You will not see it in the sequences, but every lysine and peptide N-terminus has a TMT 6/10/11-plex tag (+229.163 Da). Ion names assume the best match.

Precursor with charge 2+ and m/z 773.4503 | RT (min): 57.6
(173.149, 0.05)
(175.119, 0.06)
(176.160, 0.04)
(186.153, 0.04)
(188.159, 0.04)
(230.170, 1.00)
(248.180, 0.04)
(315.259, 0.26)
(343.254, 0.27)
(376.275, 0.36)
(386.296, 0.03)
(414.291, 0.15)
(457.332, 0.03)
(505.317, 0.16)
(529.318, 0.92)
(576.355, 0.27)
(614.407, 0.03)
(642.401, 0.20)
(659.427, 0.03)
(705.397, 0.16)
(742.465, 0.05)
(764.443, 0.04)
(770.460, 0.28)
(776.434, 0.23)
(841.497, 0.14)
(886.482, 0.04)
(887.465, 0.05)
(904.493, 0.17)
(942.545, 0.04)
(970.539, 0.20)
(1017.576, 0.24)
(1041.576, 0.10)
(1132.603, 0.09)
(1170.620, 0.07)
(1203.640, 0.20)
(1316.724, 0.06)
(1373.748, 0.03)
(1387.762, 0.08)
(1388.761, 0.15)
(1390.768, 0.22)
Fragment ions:
230.170 tag ion
529.318 b3
376.275 y1
770.460 b5
343.254 b1
576.355 y3
315.259 a1
1017.576 y7
776.434 y5
642.401 b4
1203.640 y9
970.539 b7
904.493 y6
705.397 y4
505.317 y2
414.291 b2
841.497 b6
1041.576 b8
1132.603 y8
1170.620 b9
887.465 y6-17
742.465 a5
886.482 y6-18
764.443 parent-18^2
942.545 a7
614.407 a4
386.296 a2
Matches:
- IADIQAEAEK (99%)
Modified residues: only the fixed ones | Theoretical neutral mass: 1544.8816 Da | Precursor error: +2.9 ppm | Explained intensity: 87% | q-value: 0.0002 | Protein: RE54230p (Dmel\CG30339, Q8SXR4) | Location: 254-263 | Species: Drosophila melanogaster | Order not shown by the fragments: none

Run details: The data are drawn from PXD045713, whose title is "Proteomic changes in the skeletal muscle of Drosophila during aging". Taxon: Drosophila melanogaster. The study asks how the skeletal muscle proteome of Drosophila changes with age, as part of work on the ubiquitin-conjugating enzyme UBE2D/eff in proteostasis. Thoraces from young (1-week) and old (8-week) male w1118 flies (5 biological replicates each) were TMT-labelled, pooled and fractionated, so every run holds all samples. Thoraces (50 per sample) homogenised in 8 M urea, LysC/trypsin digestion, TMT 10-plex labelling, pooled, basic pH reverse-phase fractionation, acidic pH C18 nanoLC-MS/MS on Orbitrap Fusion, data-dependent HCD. Experimental condition: run type: fraction series; strain: w1118; material: thorax (skeletal muscle), male; mixed conditions: age 1 week and 8 weeks; fraction: 10. The enzyme used for digestion was trypsin. Tandem mass spectra were obtained on Orbitrap Fusion by means of HCD fragmentation.